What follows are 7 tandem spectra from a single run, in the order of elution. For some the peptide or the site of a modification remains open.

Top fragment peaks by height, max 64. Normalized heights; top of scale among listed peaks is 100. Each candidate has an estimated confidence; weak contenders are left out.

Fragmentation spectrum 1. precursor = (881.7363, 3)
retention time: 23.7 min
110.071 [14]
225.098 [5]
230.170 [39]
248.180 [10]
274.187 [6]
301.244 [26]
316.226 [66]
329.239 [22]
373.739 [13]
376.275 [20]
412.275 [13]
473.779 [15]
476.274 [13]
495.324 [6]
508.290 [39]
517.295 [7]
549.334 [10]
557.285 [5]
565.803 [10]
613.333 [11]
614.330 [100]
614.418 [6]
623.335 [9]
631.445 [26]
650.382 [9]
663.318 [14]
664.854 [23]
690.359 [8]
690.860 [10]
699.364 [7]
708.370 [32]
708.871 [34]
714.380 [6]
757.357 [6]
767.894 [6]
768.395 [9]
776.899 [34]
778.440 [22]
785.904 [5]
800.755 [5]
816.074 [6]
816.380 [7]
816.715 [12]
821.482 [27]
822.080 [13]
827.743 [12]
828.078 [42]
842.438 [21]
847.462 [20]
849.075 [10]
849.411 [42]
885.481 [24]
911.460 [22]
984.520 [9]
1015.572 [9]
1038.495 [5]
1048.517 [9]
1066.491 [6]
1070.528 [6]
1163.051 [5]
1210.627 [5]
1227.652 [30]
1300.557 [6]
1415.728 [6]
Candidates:
* [+229.1629]-VM[+15.9949]HTQC[+45.9877]HSTPDS[+79.9663]AEDVRK[+229.1629] with an M+2 precursor (prob. 0.98)
Calculated monoisotopic mass: 2640.1901 Da
Cleavages seen: 11 of 17
Taxon: Mus musculus
Fragment annotation: imm(H) = 110.071, internal HS = 225.098, cleaved tag = 230.170, a1 = 301.244, y3++ = 316.226, b1 = 329.239, y4++ = 373.739, y1 = 376.275, b2-CH4SO = 412.275, y6++ = 473.779, b2 = 476.274, y7-H3PO4++ = 508.290, b3-CH4SO = 549.334, y8-H3PO4++ = 565.803, b3 = 613.333, y9-H3PO4++ = 614.330, y3-NH3 = 614.418, y3 = 631.445, b4-CH4SO = 650.382, y9++ = 663.318, y10-H3PO4++ = 664.854, y11-H3PO4++ = 708.370, y11-H3PO4++ isotope = 708.871, b4 = 714.380, y11++ = 757.357, y12-H3PO4++ = 776.899, b5-CH4SO = 778.440, b5 = 842.438, y7-H3PO4 = 1015.572, y9-H3PO4 = 1227.652, y11-H3PO4 = 1415.728

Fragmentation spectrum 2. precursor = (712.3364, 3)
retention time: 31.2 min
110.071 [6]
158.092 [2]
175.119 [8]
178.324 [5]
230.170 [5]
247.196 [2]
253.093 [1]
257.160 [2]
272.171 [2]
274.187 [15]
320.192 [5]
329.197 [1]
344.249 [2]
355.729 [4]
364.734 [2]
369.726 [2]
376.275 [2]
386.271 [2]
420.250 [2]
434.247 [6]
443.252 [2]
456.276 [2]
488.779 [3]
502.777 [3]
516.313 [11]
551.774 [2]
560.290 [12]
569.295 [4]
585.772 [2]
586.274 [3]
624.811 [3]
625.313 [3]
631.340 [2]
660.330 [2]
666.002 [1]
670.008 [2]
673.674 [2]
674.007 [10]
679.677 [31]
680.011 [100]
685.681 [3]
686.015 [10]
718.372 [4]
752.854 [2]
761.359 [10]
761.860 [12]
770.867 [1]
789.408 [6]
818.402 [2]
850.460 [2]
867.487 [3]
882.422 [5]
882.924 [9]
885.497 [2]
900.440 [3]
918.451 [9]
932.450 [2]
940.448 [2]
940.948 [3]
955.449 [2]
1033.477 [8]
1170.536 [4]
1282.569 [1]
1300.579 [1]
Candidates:
* [+229.1629]-RSPS[+79.9663]VEHDEASDLEVR (prob. 0.55)
* [+229.1629]-RS[+79.9663]PSVEHDEASDLEVR (prob. 0.45)
Localization is not certain.
Taxon: Mus musculus
Fragment annotation under the best match: imm(H) = 110.071, y1-NH3 = 158.092, y1 = 175.119, cleaved tag = 230.170, internal HD = 253.093, y2-NH3 = 257.160, y2 = 274.187, b4-H3PO4++ = 320.192, b5-H3PO4++ = 369.726, b1 = 386.271, b6-H3PO4++ = 434.247, b2-NH3 = 456.276, b7-H3PO4++ = 502.777, y4 = 516.313, b8-H3PO4++ = 560.290, y10++ = 585.772, y10++ isotope = 586.274, b9-H3PO4++ = 624.811, b9-H3PO4++ isotope = 625.313, y5 = 631.340, b10-H3PO4++ = 660.330, precursor-H3PO4+++ = 679.677, y6 = 718.372, b12-H3PO4++ = 761.359, b12-H3PO4++ isotope = 761.860, y7 = 789.408, b6-H3PO4 = 867.487, b14-H3PO4++ = 882.422, b14-H3PO4++ isotope = 882.924, y8-H2O = 900.440, y8 = 918.451, y9 = 1033.477, y10 = 1170.536

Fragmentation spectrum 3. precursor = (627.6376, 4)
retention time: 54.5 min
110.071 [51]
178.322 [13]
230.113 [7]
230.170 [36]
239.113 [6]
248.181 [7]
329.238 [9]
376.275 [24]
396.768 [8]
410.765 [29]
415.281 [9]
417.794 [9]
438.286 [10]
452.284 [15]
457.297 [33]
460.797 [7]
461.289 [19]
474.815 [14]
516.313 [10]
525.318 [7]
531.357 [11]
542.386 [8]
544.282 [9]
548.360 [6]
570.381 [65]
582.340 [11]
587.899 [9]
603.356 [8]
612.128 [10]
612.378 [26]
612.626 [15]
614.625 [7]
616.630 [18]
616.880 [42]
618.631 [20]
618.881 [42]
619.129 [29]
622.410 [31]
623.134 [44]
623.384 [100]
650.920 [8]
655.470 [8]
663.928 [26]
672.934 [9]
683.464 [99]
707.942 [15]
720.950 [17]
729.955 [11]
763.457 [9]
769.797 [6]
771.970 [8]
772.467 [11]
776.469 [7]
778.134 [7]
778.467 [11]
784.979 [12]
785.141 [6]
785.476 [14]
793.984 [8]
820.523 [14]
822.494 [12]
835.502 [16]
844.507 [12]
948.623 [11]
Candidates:
* [+229.1629]-VQLLHTQNTS[-18.0106]LINTK[+229.1629]K[+229.1629] (prob. 0.85)
Calculated monoisotopic mass: 2506.5204 Da
Cleavages seen: 14 of 15
Fragment annotation: imm(H) = 110.071, internal TQ = 230.113, cleaved tag = 230.170, internal HT = 239.113, b1 = 329.238, y1 = 376.275, b5++ = 410.765, y3++ = 417.794, b6-H2O++ = 452.284, b2 = 457.297, b6++ = 461.289, y4++ = 474.815, b7-H2O++ = 516.313, b7++ = 525.318, y5++ = 531.357, a3 = 542.386, b3 = 570.381, b8++ = 582.340, y6++ = 587.899, y7++ = 622.410, precursor-H2O++++ = 623.134, precursor-NH3++++ = 623.384, a4 = 655.470, y8-H2O++ = 663.928, y8++ = 672.934, b4 = 683.464, y9-H2O++ = 720.950, y9++ = 729.955, y10-H2O++ = 784.979, y10-NH3++ = 785.476, y10++ = 793.984, b5 = 820.523, y11-H2O++ = 835.502, y11++ = 844.507, y4 = 948.623

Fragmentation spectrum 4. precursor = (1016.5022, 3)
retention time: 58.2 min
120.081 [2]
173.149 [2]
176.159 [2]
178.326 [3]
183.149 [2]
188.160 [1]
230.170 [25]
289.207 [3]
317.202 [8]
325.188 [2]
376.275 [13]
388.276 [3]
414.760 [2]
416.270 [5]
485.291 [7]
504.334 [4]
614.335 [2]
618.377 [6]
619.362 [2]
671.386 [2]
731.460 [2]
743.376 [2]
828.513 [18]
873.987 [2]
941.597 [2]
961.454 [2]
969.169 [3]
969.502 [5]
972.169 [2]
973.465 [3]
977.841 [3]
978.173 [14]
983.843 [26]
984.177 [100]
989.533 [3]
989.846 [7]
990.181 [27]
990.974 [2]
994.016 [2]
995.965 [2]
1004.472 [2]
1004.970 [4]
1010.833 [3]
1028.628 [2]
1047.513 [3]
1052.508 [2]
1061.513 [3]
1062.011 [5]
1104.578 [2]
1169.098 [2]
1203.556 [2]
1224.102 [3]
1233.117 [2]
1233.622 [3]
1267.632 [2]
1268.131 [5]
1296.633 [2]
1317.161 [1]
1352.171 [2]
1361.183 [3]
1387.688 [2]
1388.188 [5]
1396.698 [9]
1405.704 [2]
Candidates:
* [+229.1629]-SVS[+79.9663]Q[+0.9840]ETETERETGFQSLPLNQK[+229.1629] (prob. 0.90)
Calculated monoisotopic mass: 3046.4902 Da
Cleavages seen: 11 of 21
Taxon: Mus musculus
Fragment annotation: imm(F) = 120.081, cleaved tag = 230.170, a1 = 289.207, b1 = 317.202, internal PLN = 325.188, y1 = 376.275, a2 = 388.276, y5++ = 414.760, b2 = 416.270, b3-H3PO4 = 485.291, y2 = 504.334, b4-H3PO4 = 614.335, y3 = 618.377, y4 = 731.460, b5-H3PO4 = 743.376, y5 = 828.513, y13++ = 873.987, y6 = 941.597, b15-H3PO4++ = 961.454, b7-H3PO4 = 973.465, precursor-H3PO4+++ = 983.843, b16-H3PO4++ = 1004.970, precursor-NH3+++ = 1010.833, y7 = 1028.628, b17-H3PO4++ = 1061.513, b17-H3PO4++ isotope = 1062.011, b9-H3PO4 = 1203.556, y19++ = 1233.117, y19++ isotope = 1233.622, y20-H3PO4++ = 1267.632, y20-H3PO4++ isotope = 1268.131, y21-H3PO4++ = 1317.161

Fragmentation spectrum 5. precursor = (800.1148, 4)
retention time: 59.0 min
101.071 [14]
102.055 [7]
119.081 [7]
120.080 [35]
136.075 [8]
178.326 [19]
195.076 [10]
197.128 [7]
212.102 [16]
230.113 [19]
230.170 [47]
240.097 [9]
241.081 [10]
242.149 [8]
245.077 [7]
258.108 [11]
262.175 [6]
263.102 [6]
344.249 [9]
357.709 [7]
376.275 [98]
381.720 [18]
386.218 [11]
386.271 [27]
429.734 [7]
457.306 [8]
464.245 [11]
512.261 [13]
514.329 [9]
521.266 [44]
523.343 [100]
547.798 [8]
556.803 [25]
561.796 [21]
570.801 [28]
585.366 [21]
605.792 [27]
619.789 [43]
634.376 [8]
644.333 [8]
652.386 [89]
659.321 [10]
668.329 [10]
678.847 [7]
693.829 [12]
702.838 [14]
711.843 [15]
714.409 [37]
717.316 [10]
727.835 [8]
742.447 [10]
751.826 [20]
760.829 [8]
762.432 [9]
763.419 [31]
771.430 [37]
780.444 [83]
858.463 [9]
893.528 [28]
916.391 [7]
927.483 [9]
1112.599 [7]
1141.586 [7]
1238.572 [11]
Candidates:
* [+229.1629]-RAGAEGSS[+79.9663]NVFS[+79.9663]MFDQTQIQEFK[+229.1629] with an M+2 precursor (prob. 0.40)
* [+229.1629]-RAGAEGSS[+79.9663]NVFS[+79.9663]MFDQ[+0.9840]TQIQEFK[+229.1629] with an M+1 precursor (prob. 0.30)
* [+229.1629]-RAGAEGSS[+79.9663]NVFS[+79.9663]MFDQTQ[+0.9840]IQEFK[+229.1629] with an M+1 precursor (prob. 0.25)
A deamidated peptide is hard to tell from a heavier isotope of the unmodified one.
Taxon: Mus musculus
Fragment annotation under the best match: imm(Q) = 101.071, imm(E) = 102.055, imm(F) = 120.080, internal QT-H2O = 212.102, internal QT = 230.113, cleaved tag = 230.170, internal QE-H2O = 240.097, internal QI = 242.149, internal QE = 258.108, y2++ = 262.175, internal FD = 263.102, b5++ = 357.709, y1 = 376.275, y4-H2O++ = 381.720, b6++ = 386.218, b1 = 386.271, b7++ = 429.734, b2 = 457.306, b8-H3PO4++ = 464.245, b3 = 514.329, b9-H3PO4++ = 521.266, y2 = 523.343, b10-H3PO4++ = 570.801, b4 = 585.366, b10++ = 619.789, y3-H2O = 634.376, b11-H3PO4++ = 644.333, y3 = 652.386, b5 = 714.409, b12-H3PO4++ = 727.835, y4-H2O = 762.432, y4-NH3 = 763.419, b6 = 771.430, y4 = 780.444, b7 = 858.463, y5 = 893.528, b8-H3PO4 = 927.483, b10 = 1238.572

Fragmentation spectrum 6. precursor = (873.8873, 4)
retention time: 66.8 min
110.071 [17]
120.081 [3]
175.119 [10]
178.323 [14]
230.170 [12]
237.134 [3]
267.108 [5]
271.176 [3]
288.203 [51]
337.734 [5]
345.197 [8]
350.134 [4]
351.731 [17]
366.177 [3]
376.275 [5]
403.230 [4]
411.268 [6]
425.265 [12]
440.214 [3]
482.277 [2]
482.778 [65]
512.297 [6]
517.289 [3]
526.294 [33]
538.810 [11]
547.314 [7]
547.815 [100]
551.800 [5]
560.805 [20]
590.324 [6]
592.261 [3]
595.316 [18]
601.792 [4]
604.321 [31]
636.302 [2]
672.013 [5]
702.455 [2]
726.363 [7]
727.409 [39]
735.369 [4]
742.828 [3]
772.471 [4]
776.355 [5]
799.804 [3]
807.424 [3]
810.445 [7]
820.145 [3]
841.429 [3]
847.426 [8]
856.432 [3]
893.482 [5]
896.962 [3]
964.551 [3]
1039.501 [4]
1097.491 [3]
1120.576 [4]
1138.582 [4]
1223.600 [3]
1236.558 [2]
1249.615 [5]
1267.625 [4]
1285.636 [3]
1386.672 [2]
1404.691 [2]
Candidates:
* [+229.1629]-DK[+229.1629]FDSC[+45.9877]S[+79.9663]FDLEVHESTGTT[+79.9663]PNIDIR with an M+2 precursor (prob. 0.30)
* [+229.1629]-DK[+229.1629]FDS[+79.9663]C[+45.9877]SFDLEVHESTGTT[+79.9663]PNIDIR with an M+2 precursor (prob. 0.30)
* [+229.1629]-DK[+229.1629]FDSC[+45.9877]SFDLEVHES[+79.9663]TGTT[+79.9663]PNIDIR with an M+2 precursor (prob. 0.10)
* [+229.1629]-DK[+229.1629]FDSC[+45.9877]SFDLEVHEST[+79.9663]GTT[+79.9663]PNIDIR with an M+2 precursor (prob. 0.05)
Localization is not certain.
Fragment annotation under the best match: imm(H) = 110.071, imm(F) = 120.081, y1 = 175.119, cleaved tag = 230.170, internal VH = 237.134, internal HE = 267.108, y2-NH3 = 271.176, y2 = 288.203, b1 = 345.197, internal FDS = 350.134, b2++ = 351.731, internal EVH = 366.177, y3 = 403.230, b3++ = 425.265, internal PNID = 440.214, b4++ = 482.778, b5-H2O++ = 517.289, b5++ = 526.294, b2 = 702.455, y6 = 727.409, y7-H3PO4 = 810.445, b4 = 964.551, y11-H2O = 1236.558, y12-H3PO4 = 1285.636

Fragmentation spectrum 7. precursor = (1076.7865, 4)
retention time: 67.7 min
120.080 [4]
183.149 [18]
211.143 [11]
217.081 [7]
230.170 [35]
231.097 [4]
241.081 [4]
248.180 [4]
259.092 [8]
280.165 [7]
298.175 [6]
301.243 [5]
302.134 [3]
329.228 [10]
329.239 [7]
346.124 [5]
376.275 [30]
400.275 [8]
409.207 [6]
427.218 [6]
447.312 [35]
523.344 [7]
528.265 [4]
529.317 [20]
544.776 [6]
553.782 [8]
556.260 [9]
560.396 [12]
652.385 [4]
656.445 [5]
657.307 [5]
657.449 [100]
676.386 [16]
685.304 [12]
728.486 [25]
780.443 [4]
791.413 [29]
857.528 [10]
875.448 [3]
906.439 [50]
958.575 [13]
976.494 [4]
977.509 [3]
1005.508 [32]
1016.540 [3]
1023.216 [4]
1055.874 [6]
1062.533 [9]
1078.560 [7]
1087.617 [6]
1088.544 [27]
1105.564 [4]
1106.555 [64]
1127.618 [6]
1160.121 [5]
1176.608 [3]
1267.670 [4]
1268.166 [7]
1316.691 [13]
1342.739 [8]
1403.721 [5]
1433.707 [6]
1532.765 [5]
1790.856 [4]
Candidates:
* [+229.1629]-VAEFN[+0.9840]NVTPLSEEEVTSVK[+229.1629]DM[+15.9949]S[+79.9663]PSAETEAPLAK[+229.1629] (prob. 0.90)
Calculated monoisotopic mass: 4303.1315 Da
Cleavages seen: 15 of 32
Taxon: Mus musculus
Fragment annotation: imm(F) = 120.080, internal PL-CO = 183.149, internal PL = 211.143, internal SE = 217.081, cleaved tag = 230.170, internal ET = 231.097, internal EE-H2O = 241.081, internal EE = 259.092, internal VTP-H2O = 280.165, internal VTP = 298.175, a1 = 301.243, internal AET = 302.134, y4++ = 329.228, b1 = 329.239, internal SEE = 346.124, y1 = 376.275, b2 = 400.275, internal PLSE = 427.218, y2 = 447.312, b3 = 529.317, internal PLSEE = 556.260, y3 = 560.396, y4 = 657.449, b4 = 676.386, internal PLSEEE = 685.304, y5 = 728.486, b5 = 791.413, y6 = 857.528, y7 = 958.575, y8 = 1087.617, b8-NH3 = 1088.544, b8 = 1105.564, y11 = 1342.739

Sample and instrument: Sampled organism(s): Mus musculus. Sample conditions: strain: C57BL/6J; material: quadriceps muscle; extract: TiO2 phosphopeptide enrichment (acetyl-lysine flow-through); sex: female; mixed groups: young, aged, aged + Corylin, pooled reference. Protein digestion was performed with trypsin. Acquisition was done on Orbitrap Fusion Lumos.